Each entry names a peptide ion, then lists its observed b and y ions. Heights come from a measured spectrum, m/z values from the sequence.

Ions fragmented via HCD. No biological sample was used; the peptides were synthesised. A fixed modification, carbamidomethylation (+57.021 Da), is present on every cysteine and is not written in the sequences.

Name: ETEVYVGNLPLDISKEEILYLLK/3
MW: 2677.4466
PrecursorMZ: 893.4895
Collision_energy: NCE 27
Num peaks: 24
147.1128 7 y1
231.0975 17 b2
260.1969 10 y2
360.1401 60 b3
373.2809 7 y3
459.2086 26 b4
536.3442 6 y4
618.3659 4 y10++
622.2719 16 b5
649.4283 3 y5
721.3403 8 b6
762.5124 3 y6
837.4899 52 y14++
894.4567 63 b16++
951.0533 11 y16++
979.5641 100 y17++
1020.5976 8 y8
1029.0983 53 y18++
1110.6299 52 y19++
1160.1642 10 y20++
1224.6854 7 y21++
1235.7246 8 y10
1348.8086 5 y11
1673.9724 14 y14

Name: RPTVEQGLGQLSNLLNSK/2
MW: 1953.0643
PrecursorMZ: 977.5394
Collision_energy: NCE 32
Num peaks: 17
147.1128 84 y1
234.1448 69 y2
348.1878 100 y3
461.2718 85 y4
574.3559 25 y5
583.3198 33 b5
590.3276 33 b11++
633.8437 30 b12++
711.3784 43 b6
747.4072 76 b14++
775.4308 46 y7
881.4839 56 b8
1066.5640 56 b10
1179.6481 42 b11
1380.7230 45 b13
1493.8070 41 b14
1606.8911 25 b15

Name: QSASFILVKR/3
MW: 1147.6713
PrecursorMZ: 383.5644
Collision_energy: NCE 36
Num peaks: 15
175.1190 44 y1
201.6448 1 y3++
216.0979 2 b2
258.1868 6 y4++
287.1350 1 b3
303.2139 20 y2
314.7289 8 y5++
374.1670 1 b4
388.2631 3 y6++
402.2823 51 y3
431.7791 3 y7++
515.3664 100 y4
628.4504 40 y5
775.5189 9 y6
862.5509 6 y7

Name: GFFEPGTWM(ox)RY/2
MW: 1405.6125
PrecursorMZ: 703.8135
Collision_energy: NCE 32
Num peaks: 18
182.0812 2 y1
205.0972 45 b2
338.1823 9 y2
352.1656 51 b3
386.6760 1 y5++
415.1867 1 y6++
463.7131 90 y7++
481.2082 6 b4
485.2177 11 y3
578.2609 1 b5
635.2824 1 b6
671.2970 12 y4
736.3301 1 b7
772.3447 6 y5
829.3661 16 y6
926.4189 100 y7
1055.4615 12 y8
1202.5299 5 y9

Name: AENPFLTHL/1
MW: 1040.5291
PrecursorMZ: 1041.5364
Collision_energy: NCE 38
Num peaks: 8
201.0870 37 b2
269.1608 100 y2
315.1299 47 b3
370.2085 43 y3
412.1827 22 b4
483.2926 10 y4
559.2511 6 b5
727.4138 7 y6

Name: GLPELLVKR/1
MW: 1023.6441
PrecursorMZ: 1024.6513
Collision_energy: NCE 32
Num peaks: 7
175.1190 100 y1
510.2922 31 b5
623.3763 52 b6
628.4504 96 y5
722.4447 56 b7
850.5397 15 b8
854.5458 13 y7

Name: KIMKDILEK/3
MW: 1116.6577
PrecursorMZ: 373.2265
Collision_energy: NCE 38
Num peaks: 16
147.1128 100 y1
242.1863 9 b2
276.1554 69 y2
308.6780 4 b5++
365.2200 2 b6++
373.2263 21 y6++
373.2268 21 b3
389.2395 73 y3
438.7466 2 y7++
501.3217 4 b4
502.3235 23 y4
616.3487 5 b5
617.3505 35 y5
729.4327 2 b6
745.4454 19 y6
876.4859 8 y7

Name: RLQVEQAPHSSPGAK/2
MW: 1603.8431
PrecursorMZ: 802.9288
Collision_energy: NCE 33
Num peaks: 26
147.1128 4 y1
218.1499 5 y2
275.1714 7 y3
372.2242 100 y4
413.2325 3 b7++
459.2562 25 y5
497.3195 4 b4
530.2883 14 b9++
546.2882 21 y6
573.8044 13 b10++
617.3204 16 b11++
626.3621 14 b5
665.8467 3 b12++
683.3471 5 y7
694.3575 20 b13++
729.8760 26 b14++
754.4206 13 b6
780.3999 25 y8
825.4577 37 b7
851.4370 5 y9
922.5105 4 b8
979.4955 2 y10
1059.5695 21 b9
1146.6014 14 b10
1233.6334 32 b11
1448.7493 2 y14

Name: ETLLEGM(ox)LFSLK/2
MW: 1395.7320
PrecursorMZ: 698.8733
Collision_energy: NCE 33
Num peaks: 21
147.1128 16 y1
231.0975 34 b2
260.1969 10 y2
344.1816 35 b3
347.2289 41 y3
457.2657 6 b4
470.7440 1 y8++
494.2973 28 y4
527.2861 7 y9++
583.8281 1 y10++
586.3083 2 b5
607.3813 16 y5
643.3297 2 b6
754.4167 7 y6
790.3651 1 b7
811.4382 86 y7
903.4492 1 b8
940.4808 100 y8
1053.5649 50 y9
1166.6489 14 y10
1267.6967 1 y11

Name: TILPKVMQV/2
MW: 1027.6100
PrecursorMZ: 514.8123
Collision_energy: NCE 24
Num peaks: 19
118.0863 5 y1
215.1390 88 b2
246.1448 4 y2
328.2231 24 b3
351.2044 4 y6++
377.1853 1 y3
392.2435 1 b7++
407.7464 29 y7++
425.2758 1 b4
456.2728 7 b8++
464.2884 1 y8++
476.2537 1 y4
604.3487 3 y5
652.4392 2 b6
701.4014 100 y6
783.4797 6 b7
814.4855 91 y7
911.5383 8 b8
927.5696 1 y8

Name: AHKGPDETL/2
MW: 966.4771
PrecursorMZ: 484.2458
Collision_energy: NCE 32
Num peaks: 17
132.1019 45 y1
209.1033 100 b2
233.1496 62 y2
303.6534 31 b6++
337.1983 14 b3
368.1747 17 b7++
380.1978 4 y7++
394.2197 12 b4
418.6985 35 b8++
448.7273 32 y8++
574.2719 5 y5
606.2994 28 b6
631.2933 7 y6
735.3420 39 b7
759.3883 51 y7
836.3897 17 b8
896.4472 4 y8